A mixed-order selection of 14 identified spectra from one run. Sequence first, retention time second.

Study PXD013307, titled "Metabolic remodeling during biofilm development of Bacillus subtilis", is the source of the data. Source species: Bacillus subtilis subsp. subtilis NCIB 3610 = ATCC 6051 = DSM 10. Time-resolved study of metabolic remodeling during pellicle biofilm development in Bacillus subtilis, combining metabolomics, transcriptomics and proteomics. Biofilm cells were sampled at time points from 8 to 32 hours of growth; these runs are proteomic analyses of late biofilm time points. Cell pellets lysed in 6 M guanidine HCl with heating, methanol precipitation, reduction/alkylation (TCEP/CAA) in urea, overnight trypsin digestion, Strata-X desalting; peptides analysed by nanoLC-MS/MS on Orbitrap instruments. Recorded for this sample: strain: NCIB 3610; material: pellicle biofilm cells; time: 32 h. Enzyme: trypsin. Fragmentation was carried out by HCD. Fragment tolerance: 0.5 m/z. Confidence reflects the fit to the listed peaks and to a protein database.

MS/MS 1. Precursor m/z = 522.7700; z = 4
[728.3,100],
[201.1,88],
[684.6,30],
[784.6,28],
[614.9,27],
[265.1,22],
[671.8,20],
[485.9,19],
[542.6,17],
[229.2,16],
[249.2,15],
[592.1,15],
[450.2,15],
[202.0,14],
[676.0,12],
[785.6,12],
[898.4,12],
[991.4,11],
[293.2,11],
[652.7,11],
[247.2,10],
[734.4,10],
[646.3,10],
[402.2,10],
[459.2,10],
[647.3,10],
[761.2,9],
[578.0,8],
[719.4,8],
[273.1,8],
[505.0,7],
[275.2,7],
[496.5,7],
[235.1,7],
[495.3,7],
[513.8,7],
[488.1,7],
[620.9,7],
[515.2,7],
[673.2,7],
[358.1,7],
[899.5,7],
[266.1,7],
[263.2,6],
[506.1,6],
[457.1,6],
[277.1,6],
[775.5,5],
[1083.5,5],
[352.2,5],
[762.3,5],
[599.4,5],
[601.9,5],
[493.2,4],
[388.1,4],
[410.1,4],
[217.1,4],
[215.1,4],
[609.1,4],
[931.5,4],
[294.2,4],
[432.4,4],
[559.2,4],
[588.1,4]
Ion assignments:
ion	m/z
a2	201.1
b2	229.2
b3	358.1
y3	402.2
y13^3	485.9
y8^2	513.8
y4	515.2
y9^2	542.6
y15^3	578.0
y10^2	592.1
y5	646.3
y12^2	684.6
y13^2	728.3
y6	761.2
y6 iso1	762.3
y14^2	784.6
y7	898.4
y7 iso1	899.5
y9	1083.5
Top candidate: DIEYLSGQVGKHDMILNR
ID confidence: 99%
tR = 39.4 min

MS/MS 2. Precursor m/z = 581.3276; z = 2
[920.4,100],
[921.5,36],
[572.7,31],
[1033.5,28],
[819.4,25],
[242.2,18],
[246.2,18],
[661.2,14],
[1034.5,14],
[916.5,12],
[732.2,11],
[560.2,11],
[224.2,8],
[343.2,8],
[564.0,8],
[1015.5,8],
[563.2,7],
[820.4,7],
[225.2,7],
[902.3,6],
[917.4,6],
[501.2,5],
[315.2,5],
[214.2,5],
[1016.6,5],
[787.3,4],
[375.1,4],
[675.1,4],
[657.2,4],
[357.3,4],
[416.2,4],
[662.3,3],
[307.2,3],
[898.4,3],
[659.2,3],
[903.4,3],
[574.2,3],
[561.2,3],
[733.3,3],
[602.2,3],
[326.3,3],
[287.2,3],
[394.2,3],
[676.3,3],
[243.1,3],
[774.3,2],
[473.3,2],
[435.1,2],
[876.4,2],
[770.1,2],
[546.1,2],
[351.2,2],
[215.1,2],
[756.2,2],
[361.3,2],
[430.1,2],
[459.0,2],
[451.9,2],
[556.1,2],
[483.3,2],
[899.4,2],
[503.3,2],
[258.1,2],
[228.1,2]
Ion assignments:
ion	m/z
a2	214.2
b2-H2O	224.2
y2-H2O	228.1
b2	242.2
y2	246.2
a3	315.2
b3-NH3	326.3
b3	343.2
y3	375.1
b4	430.1
b5-H2O	483.3
b5	501.2
y4	503.3
y5	560.2
y5 iso1	561.2
parent-H2O^2	572.7
b6	602.2
b7	659.2
y6	661.2
y6 iso1	662.3
y7	732.2
y7 iso1	733.3
b8	787.3
y8	819.4
y8 iso1	820.4
b9-H2O	898.4
y9-H2O	902.3
b9	916.5
b9 iso1	917.4
y9	920.4
y9 iso1	921.5
y10	1033.5
y10 iso1	1034.5
Top candidate: KITSATGQEVK
ID confidence: 99%
tR = 16.8 min

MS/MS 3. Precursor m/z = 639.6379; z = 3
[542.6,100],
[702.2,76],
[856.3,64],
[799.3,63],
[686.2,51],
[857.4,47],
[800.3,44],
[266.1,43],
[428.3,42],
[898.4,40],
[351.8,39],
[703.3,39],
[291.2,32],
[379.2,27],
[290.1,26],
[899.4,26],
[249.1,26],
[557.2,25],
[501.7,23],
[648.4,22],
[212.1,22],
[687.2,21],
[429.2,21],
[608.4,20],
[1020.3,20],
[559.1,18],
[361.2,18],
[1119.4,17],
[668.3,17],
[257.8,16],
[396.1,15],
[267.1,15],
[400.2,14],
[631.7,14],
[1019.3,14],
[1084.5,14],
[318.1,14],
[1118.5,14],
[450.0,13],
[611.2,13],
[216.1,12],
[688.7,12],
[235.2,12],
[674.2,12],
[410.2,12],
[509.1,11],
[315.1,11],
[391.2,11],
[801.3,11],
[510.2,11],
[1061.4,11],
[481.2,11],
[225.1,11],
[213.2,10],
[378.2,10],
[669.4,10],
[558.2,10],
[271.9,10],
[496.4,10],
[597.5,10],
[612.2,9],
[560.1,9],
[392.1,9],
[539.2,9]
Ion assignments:
ion	m/z
b2	266.1
y3	291.2
b5^2	351.8
b3	379.2
b6^2 or y7^2	400.2
y4-H2O	410.2
y4	428.3
y8^2	450.0
y5-H2O	539.2
y5	557.2
y5 iso1	558.2
y11^2	608.4
y6-H2O	668.3
a5	674.2
y6	686.2
y6 iso1	687.2
y12^2	688.7
b5	702.2
b5 iso1	703.3
b6 or y7	799.3
b7	856.3
y8	898.4
y8 iso1	899.4
b8	1019.3
y9	1061.4
y10 or b9	1118.5
Top candidate: HQLYC[+57.0215]PGYVIEEHSGK
ID confidence: 99%
tR = 30.1 min

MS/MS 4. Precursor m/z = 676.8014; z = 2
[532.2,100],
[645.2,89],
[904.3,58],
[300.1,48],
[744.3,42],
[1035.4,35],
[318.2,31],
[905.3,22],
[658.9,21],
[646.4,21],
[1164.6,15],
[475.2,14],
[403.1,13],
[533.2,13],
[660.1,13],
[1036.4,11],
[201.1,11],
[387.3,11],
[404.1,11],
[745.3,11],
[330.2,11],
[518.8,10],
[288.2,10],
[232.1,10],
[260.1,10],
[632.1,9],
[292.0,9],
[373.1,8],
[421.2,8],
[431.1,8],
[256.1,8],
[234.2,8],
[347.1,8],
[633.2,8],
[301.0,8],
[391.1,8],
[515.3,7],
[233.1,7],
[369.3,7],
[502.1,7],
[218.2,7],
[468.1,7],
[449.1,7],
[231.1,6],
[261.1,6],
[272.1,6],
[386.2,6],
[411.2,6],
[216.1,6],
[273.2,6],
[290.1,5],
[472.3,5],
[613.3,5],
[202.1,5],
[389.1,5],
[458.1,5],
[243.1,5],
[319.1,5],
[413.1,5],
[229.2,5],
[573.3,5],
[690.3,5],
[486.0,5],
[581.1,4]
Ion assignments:
ion	m/z
y2-H2O	272.1
b3-H2O	300.1
b3	318.2
y3-H2O	386.2
y3	404.1
a4	421.2
b4-H2O	431.1
b4	449.1
y4-NH3	458.1
y4	475.2
y5-NH3	515.3
y5	532.2
y5 iso1	533.2
a5	581.1
y6	645.2
y6 iso1	646.4
b6-H2O	690.3
y7	744.3
y7 iso1	745.3
y8	904.3
y8 iso1	905.3
y9	1035.4
y9 iso1	1036.4
y10	1164.6
Top candidate: STEMC[+57.0215]VIGANDR
ID confidence: 99%
tR = 28.7 min

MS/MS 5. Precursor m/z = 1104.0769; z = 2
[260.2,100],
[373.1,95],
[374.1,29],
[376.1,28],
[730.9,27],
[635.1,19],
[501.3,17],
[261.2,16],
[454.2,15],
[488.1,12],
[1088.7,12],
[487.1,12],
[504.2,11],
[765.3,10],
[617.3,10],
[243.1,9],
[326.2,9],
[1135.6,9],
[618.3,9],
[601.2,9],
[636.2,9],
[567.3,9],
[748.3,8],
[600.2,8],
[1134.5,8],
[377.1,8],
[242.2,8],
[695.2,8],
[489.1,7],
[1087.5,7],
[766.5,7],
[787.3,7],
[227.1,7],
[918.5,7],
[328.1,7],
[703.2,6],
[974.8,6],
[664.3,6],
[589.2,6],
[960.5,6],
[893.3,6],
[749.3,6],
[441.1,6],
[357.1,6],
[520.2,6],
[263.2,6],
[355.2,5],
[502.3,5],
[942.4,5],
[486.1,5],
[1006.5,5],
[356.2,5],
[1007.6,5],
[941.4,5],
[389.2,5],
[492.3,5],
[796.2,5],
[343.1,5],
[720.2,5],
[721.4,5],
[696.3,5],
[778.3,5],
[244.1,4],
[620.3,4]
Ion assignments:
ion	m/z
b2-NH3	243.1
b2	260.2
y3 or b3	373.1
a4	492.3
y4	501.3
b4	520.2
b5-H2O	617.3
b5	635.1
b5 iso1	636.2
y5	664.3
a6	720.2
b6	748.3
y6	765.3
y7	893.3
b8-NH3	941.4
y8	1006.5
y9	1134.5
Top candidate: MQLFDLPLDQLQTYKPEK
ID confidence: 99%
tR = 56.5 min

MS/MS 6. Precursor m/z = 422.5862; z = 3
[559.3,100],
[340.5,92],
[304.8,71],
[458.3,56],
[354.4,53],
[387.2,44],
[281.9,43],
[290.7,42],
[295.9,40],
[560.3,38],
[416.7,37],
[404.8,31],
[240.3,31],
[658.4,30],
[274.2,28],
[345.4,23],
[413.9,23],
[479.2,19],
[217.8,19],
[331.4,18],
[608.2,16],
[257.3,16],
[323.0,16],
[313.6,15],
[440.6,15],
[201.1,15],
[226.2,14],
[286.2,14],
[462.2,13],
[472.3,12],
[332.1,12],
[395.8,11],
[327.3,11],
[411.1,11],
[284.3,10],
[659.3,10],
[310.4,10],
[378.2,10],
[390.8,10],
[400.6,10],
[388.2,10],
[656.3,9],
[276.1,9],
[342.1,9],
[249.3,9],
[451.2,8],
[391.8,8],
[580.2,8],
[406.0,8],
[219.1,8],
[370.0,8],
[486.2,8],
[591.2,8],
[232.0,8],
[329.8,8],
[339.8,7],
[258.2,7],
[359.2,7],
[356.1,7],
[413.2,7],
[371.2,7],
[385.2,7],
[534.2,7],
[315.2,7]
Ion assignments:
ion	m/z
b4^2	240.3
y2	274.2
b5^2	304.8
y6^2	329.8
b3	342.1
b6^2	354.4
y7-H2O^2	385.2
y3	387.2
y3 iso1	388.2
b7-H2O^2	395.8
b7^2	404.8
parent-H2O^3	416.7
b8^2	440.6
a4	451.2
y4	458.3
b4-NH3	462.2
b4	479.2
y5	559.3
y5 iso1	560.3
b5-NH3	591.2
b5	608.2
y6	658.4
y6 iso1	659.3
Top candidate: KRGHEVTAIVR
ID confidence: 99%
tR = 18.0 min

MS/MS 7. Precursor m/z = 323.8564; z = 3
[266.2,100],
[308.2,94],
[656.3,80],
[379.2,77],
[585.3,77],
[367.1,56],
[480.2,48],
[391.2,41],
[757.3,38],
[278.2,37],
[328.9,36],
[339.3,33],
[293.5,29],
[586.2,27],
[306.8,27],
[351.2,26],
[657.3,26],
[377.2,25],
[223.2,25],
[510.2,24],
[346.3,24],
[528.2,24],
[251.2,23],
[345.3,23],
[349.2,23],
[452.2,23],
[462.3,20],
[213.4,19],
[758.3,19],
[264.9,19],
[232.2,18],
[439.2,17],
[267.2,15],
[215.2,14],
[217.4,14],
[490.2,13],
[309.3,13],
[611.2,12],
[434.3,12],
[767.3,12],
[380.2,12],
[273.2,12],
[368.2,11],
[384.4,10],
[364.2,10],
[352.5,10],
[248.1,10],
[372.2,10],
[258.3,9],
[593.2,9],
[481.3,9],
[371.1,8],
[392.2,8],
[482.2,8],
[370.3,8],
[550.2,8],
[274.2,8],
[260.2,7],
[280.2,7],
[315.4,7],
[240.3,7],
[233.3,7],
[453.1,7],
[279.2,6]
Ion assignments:
ion	m/z
y2-H2O	260.2
y2	278.2
y6^2	328.9
y7-H2O^2	370.3
y7^2	379.2
y3	391.2
y3 iso1	392.2
y4	528.2
y5	585.3
y5 iso1	586.2
y6	656.3
y6 iso1	657.3
y7	757.3
y7 iso1	758.3
Top candidate: VLTAGHIMK
ID confidence: 99%
tR = 24.4 min

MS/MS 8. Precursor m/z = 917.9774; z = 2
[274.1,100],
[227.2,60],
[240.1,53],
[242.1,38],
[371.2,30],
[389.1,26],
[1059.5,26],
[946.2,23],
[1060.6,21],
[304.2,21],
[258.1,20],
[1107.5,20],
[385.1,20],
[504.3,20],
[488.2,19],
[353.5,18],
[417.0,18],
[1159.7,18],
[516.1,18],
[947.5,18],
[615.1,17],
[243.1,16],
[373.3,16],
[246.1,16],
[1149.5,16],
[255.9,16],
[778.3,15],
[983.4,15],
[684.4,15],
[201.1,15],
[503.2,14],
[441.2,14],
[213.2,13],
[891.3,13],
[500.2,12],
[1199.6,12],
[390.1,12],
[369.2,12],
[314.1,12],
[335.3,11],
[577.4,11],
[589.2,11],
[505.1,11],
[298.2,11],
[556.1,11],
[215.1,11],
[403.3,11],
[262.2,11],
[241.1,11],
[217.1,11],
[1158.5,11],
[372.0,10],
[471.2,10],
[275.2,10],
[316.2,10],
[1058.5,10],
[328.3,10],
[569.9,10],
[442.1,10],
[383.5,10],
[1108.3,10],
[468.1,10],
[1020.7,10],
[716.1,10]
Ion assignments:
ion	m/z
b2-H2O	240.1
b2	258.1
y2	274.1
b3	371.2
b3 iso1	372.0
y3	389.1
b4	500.2
y6	778.3
y7	891.3
y9	1149.5
Top candidate: EKIEADEELYLIDVR
ID confidence: 99%
tR = 45.9 min

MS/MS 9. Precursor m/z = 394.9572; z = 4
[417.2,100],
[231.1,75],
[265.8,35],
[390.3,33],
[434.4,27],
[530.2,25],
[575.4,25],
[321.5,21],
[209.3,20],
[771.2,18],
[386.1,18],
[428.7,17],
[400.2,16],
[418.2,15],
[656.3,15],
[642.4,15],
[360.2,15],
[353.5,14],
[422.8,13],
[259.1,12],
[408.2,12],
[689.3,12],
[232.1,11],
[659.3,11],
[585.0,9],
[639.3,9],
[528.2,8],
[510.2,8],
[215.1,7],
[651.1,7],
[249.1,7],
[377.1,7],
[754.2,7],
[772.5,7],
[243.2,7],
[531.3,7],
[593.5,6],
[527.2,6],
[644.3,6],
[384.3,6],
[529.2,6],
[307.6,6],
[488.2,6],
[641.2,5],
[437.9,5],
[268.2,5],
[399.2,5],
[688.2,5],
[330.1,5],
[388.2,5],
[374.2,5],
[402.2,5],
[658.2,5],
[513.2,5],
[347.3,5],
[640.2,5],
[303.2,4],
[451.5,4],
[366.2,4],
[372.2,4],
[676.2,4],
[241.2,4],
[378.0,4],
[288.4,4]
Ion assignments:
ion	m/z
y4^2	209.3
a2	249.1
b2-H2O	259.1
y5^2	265.8
y2	303.2
y9^3	353.5
y3	360.2
parent-H2O^4	390.3
y4-NH3	400.2
y4	417.2
y4 iso1	418.2
y11^3	434.4
y5	530.2
y5 iso1	531.3
y6	659.3
b5	676.2
b6-H2O or y7-NH3	771.2
Top candidate: EFDQRLEELGGKR
ID confidence: 99%
tR = 28.8 min

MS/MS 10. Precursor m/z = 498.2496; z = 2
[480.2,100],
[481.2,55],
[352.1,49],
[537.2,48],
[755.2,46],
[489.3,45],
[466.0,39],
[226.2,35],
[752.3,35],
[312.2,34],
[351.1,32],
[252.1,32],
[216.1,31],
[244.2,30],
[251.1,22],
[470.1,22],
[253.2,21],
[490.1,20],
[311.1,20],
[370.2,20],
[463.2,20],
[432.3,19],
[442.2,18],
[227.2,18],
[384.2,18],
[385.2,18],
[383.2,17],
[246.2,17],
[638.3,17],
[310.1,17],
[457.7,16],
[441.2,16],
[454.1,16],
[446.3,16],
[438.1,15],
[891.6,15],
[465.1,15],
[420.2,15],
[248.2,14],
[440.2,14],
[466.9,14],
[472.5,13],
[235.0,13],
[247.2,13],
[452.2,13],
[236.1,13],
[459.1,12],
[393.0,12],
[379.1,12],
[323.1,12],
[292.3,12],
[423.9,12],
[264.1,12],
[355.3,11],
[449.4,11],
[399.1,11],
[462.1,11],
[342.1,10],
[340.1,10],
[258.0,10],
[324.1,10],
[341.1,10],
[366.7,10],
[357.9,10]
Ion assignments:
ion	m/z
a2	216.1
b2	244.2
y2	246.2
b3-H2O	340.1
b3	357.9
y3	383.2
y4	440.2
b4-H2O or y8^2	441.2
b4	459.1
parent-H2O^2	489.3
y5	537.2
y6	638.3
y7	752.3
Top candidate: NENTPGHKV
ID confidence: 99%
tR = 14.7 min

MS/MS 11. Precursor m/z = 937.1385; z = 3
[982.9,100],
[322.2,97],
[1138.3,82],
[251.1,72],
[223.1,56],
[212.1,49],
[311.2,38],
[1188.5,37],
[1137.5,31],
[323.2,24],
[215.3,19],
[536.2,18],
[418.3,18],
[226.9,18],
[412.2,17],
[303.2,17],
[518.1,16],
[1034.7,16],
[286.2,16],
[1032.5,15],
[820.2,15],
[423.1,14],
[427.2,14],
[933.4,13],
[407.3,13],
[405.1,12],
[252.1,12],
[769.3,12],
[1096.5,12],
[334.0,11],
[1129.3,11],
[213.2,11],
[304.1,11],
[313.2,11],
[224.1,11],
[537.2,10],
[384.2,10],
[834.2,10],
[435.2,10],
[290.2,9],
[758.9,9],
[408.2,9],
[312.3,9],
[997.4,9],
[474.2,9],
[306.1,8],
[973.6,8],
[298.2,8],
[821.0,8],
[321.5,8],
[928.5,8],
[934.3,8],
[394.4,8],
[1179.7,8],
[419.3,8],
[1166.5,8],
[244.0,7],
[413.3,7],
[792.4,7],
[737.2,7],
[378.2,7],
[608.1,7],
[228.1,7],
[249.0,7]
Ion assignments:
ion	m/z
a2	223.1
b2	251.1
y2-NH3	286.2
y2	303.2
b3	322.2
a4	407.3
y3	418.3
b4	435.2
b5	536.2
y21^3	758.9
y14^2	769.3
y22^3	792.4
y15^2	834.2
y8	933.4
y8 iso1	934.3
y18-H2O^2	973.6
y18^2	982.9
y19^2	1032.5
y9	1034.7
y21^2	1137.5
y22^2	1188.5
Top candidate: SYAITPNVPEAETLTGMTISSLDDRK
ID confidence: 99%
tR = 53.3 min

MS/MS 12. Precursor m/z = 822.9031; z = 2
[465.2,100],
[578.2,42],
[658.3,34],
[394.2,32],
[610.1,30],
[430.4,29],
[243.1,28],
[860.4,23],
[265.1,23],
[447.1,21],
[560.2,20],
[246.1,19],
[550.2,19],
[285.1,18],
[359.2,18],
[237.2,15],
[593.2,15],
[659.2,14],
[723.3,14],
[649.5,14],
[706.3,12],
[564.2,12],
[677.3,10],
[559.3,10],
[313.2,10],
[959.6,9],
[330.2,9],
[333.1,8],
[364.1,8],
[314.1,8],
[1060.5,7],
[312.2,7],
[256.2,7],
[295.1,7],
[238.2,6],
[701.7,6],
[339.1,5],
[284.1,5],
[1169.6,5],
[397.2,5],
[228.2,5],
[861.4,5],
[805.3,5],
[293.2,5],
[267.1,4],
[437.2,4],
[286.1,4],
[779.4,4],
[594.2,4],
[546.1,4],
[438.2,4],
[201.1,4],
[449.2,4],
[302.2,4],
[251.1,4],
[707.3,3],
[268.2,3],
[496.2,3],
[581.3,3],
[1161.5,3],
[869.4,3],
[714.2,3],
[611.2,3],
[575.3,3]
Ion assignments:
ion	m/z
b3	243.1
a4	302.2
b4-H2O	312.2
b4-NH3	313.2
b4	330.2
y3	333.1
y4	447.1
y10^2	581.3
y5-NH3	593.2
y5-NH3 iso1	594.2
y5 or y11^2	610.1
y12^2	658.3
y13^2	701.7
y6-NH3	706.3
y6-NH3 iso1	707.3
y6	723.3
y7	860.4
y7 iso1	861.4
y8	959.6
y9	1060.5
y10	1161.5
Top candidate: GNASPGTTVHIYNGEK
ID confidence: 99%
tR = 24.4 min

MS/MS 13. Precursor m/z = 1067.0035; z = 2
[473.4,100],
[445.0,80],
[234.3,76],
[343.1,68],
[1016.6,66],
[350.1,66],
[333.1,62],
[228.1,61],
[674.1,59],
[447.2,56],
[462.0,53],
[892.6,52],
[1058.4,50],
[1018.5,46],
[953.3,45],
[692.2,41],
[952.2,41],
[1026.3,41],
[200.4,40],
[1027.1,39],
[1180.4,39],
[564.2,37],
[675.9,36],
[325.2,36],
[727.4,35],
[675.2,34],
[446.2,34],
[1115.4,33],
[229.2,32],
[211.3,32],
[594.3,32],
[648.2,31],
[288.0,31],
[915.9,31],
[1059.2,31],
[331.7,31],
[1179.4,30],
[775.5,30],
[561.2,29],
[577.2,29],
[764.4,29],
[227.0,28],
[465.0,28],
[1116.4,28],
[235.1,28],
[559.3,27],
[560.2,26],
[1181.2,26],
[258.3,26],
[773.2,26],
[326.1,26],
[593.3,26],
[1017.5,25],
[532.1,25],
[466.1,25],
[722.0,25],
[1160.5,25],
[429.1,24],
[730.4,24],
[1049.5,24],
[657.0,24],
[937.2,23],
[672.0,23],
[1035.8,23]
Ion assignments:
ion	m/z
b2	228.1
y2	234.3
b3-H2O	325.2
y3	333.1
b3	343.1
y4-NH3	429.1
b5-H2O	559.3
b5	577.2
y5	593.3
y11^2	672.0
b6	692.2
y6	730.4
b7-H2O	773.2
b8-NH3	937.2
y16^2	953.3
y9	1016.6
y9 iso1	1017.5
parent-H2O^2	1058.4
y10	1179.4
Top candidate: QVDFSDVYYTANHM[+15.9949]IVSK
ID confidence: 99%
tR = 41.5 min

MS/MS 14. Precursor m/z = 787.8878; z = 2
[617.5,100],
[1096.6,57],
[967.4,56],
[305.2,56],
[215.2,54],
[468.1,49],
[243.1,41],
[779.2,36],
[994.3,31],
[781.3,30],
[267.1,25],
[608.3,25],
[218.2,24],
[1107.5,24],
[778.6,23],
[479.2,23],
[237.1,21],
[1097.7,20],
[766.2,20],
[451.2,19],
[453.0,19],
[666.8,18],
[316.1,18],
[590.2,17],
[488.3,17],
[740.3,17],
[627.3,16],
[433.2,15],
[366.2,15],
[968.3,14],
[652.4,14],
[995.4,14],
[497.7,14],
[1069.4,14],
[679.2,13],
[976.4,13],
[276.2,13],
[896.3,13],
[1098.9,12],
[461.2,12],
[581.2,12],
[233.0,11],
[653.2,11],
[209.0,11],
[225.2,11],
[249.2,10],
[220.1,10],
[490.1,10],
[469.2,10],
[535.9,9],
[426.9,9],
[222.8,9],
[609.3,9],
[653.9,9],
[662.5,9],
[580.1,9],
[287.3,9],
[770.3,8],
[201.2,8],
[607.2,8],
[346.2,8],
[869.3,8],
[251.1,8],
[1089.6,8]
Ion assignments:
ion	m/z
a2	215.2
y2	218.2
b2-H2O	225.2
b2	243.1
y3	305.2
a4 or y4-NH3	451.2
b4-H2O	461.2
y4	468.1
y4 iso1	469.2
b4	479.2
y5	581.2
b5-H2O	590.2
b5	608.3
b5 iso1	609.3
y11^2	617.5
y6	652.4
y12^2	666.8
b6	679.2
parent-H2O^2	779.2
y7	781.3
y8	896.3
y9	967.4
y9 iso1	968.3
b9-H2O	976.4
b9	994.3
b9 iso1	995.4
b10-H2O	1089.6
y10	1096.6
y10 iso1	1097.7
b10	1107.5
Top candidate: ELVHEADEALYSAK
ID confidence: 99%
tR = 32.1 min